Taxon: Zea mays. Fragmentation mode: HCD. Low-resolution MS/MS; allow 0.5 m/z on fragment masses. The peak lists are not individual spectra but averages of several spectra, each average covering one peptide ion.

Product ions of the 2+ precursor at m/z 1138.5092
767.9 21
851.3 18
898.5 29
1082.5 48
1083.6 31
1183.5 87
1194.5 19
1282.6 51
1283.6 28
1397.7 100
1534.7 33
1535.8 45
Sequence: GFFEC[Carbamidomethyl]THDVTSLTC[Carbamidomethyl]ADFLR (90%)
PTMs: carbamidomethylation on C5 and carbamidomethylation on C14
Calculated mass: 2275.0038 Da
Protein match: Catalase isozyme 3 (CAT3, P18123)
Protein's organism: Zea mays
Annotated peaks: y12 at 1397.7 | y10 at 1183.5 | y11 at 1282.6 | y9 at 1082.5 | y13 at 1534.7 | y9 iso1 at 1083.6 | y15²⁺ at 898.5 | y11 iso1 at 1283.6 | y13²⁺ at 767.9 | b10 at 1194.5 | a7 at 851.3